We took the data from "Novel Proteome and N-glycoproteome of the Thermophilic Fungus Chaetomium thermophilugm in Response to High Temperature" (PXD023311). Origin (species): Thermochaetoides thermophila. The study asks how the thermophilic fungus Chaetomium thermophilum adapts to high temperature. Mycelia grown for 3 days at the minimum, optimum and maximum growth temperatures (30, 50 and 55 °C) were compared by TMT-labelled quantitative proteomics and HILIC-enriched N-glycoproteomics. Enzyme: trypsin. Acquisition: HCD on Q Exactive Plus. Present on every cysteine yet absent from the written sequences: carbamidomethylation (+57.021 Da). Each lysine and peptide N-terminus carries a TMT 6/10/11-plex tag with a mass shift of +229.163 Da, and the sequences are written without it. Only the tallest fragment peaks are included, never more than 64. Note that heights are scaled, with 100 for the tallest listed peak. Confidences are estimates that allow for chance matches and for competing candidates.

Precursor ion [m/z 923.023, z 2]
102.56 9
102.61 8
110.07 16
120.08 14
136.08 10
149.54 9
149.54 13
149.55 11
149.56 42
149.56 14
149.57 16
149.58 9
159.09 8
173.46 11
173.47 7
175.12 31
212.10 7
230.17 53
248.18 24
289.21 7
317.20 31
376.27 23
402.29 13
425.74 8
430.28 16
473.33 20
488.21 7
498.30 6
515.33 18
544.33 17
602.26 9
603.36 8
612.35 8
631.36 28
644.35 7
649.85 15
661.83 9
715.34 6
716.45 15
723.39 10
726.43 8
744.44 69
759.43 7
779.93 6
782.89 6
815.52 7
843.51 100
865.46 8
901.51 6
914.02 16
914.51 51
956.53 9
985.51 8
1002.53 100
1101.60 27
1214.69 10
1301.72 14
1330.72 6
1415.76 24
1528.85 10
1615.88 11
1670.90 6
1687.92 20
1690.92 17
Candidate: SINSLVPNFENLLR [secure, 99%]
Modifications: only the fixed ones
Monoisotopic mass: 1844.0359 Da
Share of listed intensity explained: 65%
Cleavages seen: 8 of 13
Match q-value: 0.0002
Protein match: non-specific serine/threonine protein kinase (CTHT_0025530, G0S601)
Location: 731-744
Taxon: Chaetomium thermophilum
Observed mass: 1844.031 Da
Order not shown by the fragments: P7-E10, N11-L13
Ion assignments:
* 175.12 = y1
* 515.33 = y4
* 1002.53 = y8
* 1101.60 = y9
* 1214.69 = y10
* 1301.72 = y11
* 1415.76 = y12
* 1528.85 = y13
* 317.20 = b1
* 430.28 = b2
* 544.33 = b3
* 631.36 = b4
* 744.44 = b5
* 843.51 = b6
* 1330.72 = b10
* 498.30 = y4-NH3
* 985.51 = y8-NH3
* 726.43 = b5-H2O
* 289.21 = a1
* 402.29 = a2
* 603.36 = a4
* 716.45 = a5
* 815.52 = a6
* 914.02 = precursor-H2O++
* 914.51 = precursor-NH3++
* 212.10 = internal PN
* 488.21 = internal PNFE
* 602.26 = internal PNFEN
* 715.34 = internal PNFENL
* 120.08 = F immonium
* 230.17 = intact tag